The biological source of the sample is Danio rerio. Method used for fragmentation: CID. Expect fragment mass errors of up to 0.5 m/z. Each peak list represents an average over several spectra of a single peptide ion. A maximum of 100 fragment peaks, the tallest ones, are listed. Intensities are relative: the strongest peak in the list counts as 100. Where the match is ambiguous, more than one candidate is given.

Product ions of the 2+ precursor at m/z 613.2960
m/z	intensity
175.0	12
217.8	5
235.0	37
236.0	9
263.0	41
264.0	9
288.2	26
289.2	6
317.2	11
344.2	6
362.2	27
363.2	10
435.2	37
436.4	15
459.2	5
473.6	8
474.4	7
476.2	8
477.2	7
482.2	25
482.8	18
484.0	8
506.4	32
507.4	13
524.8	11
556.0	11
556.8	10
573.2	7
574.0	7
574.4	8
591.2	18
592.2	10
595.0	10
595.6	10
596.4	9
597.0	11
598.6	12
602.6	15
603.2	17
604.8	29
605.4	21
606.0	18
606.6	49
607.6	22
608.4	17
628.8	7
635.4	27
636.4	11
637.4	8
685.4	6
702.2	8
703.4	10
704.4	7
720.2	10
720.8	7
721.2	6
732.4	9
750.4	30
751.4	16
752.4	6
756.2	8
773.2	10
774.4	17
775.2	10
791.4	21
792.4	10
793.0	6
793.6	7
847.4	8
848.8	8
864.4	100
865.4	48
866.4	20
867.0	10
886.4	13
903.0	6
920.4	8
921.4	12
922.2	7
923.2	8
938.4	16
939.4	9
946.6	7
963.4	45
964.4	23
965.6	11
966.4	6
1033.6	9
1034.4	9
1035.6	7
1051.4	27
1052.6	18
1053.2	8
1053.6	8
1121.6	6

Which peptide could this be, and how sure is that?
DFVNDEAFIR
Estimated probability: 0.99

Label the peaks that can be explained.
y1 175.0; a2 235.0; b2 263.0; y2 288.2; b3-H2O 344.2; b3 362.2; y3 435.2; y3 13C 436.4; b4-NH3 459.2; b4 476.2; y8^2 482.2; y4 506.4; y4 13C 507.4; y9^2 556.0; b5-H2O 573.2; b5 591.2; y5 635.4; y5 13C 636.4; b6-H2O 702.2; b6 720.2; y6-H2O 732.4; y6 750.4; y6 13C 751.4; b7-H2O 773.2; b7 791.4; b7 13C 792.4; y7-NH3 847.4; y7 864.4; y7 13C 865.4; b8-H2O 920.4; b8-NH3 921.4; b8 938.4; b8 13C 939.4; y8-NH3 946.6; y8 963.4; y8 13C 964.4; b9-NH3 1034.4; b9-NH3 13C 1035.6; b9 1051.4; b9 13C 1052.6

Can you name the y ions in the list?
y1, y2, y3, y4, y5, y6, y7, y8 and y9.

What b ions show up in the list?
b2, b3, b4, b5, b6, b7, b8 and b9.